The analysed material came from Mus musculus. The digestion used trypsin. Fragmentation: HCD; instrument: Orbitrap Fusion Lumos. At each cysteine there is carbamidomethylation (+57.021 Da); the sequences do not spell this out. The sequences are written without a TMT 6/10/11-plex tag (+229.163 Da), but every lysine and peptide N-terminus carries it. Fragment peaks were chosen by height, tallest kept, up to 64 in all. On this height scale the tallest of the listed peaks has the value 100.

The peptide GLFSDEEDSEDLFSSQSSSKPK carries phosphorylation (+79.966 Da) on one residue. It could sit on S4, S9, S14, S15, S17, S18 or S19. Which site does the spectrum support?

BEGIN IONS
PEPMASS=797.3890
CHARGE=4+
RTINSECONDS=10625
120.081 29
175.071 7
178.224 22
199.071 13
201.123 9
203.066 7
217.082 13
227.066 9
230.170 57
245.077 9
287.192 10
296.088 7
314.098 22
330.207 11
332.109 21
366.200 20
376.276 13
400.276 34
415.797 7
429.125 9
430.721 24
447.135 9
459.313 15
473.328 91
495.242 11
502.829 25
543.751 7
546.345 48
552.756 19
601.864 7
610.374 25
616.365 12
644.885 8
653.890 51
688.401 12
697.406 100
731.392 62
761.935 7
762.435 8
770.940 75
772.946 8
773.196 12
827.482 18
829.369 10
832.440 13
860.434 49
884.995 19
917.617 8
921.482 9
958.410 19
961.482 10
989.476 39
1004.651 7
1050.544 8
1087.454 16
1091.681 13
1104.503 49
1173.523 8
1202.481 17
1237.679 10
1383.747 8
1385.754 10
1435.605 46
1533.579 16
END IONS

The modification resides on S4; written in full, GLFS[Phospho]DEEDSEDLFSSQSSSKPK. S4 fits b6+ at 958.410, b7+ at 1087.454 and b8+ at 1202.481; the alternative, S9, fails to. The fragment evidence, y9++ at 697.406, y10++ at 770.940 and b6+ at 958.410, agrees with S4 but not with S14. The ion evidence from y8++ at 653.890, y9++ at 697.406 and y10++ at 770.940 matches a modified S4 and not a modification on S15.

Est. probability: 99%
Assignments: 697.41 [y9++]; 473.33 [y2+]; 770.94 [y10++]; 731.39 [b5-H3PO4+]; 230.17 [intact tag]; 653.89 [y8++]; 860.43 [b6-H3PO4+]; 1104.50 [b8-H3PO4+]; 546.35 [y6++]; 1435.61 [b11-H3PO4+]; 989.48 [b7-H3PO4+]; 400.28 [b2+]; 120.08 [imm F]; 502.83 [y5++]; 610.37 [y7++]; 314.10 [int(EDS-H2O)]; 332.11 [int(EDS)]; 958.41 [b6+]; 885.00 [y12++]; 827.48 [y11++]; 1202.48 [b8+]; 1533.58 [b11+]; 1087.45 [b7+]; 459.31 [y4++]; 376.28 [y1+]; 199.07 [int(SE-H2O)]; 217.08 [int(SE)]; 1091.68 [y6+]; 616.37 [b4-H3PO4+]; 688.40 [y9-H2O++]; 287.19 [b1+]; 829.37 [b5+]; 245.08 [int(DE)]; 447.14 [int(DSED)]; 227.07 [int(DE-H2O)]; 762.44 [y10-H2O++ isotope]; 644.89 [y8-H2O++]; 1050.54 [y15++]; 917.62 [y4+]; 1004.65 [y5+]; 175.07 [int(SS)]; 601.86 [y7-NH3++]; 203.07 [int(DS)]; 761.94 [y10-H2O++]; 415.80 [y3++]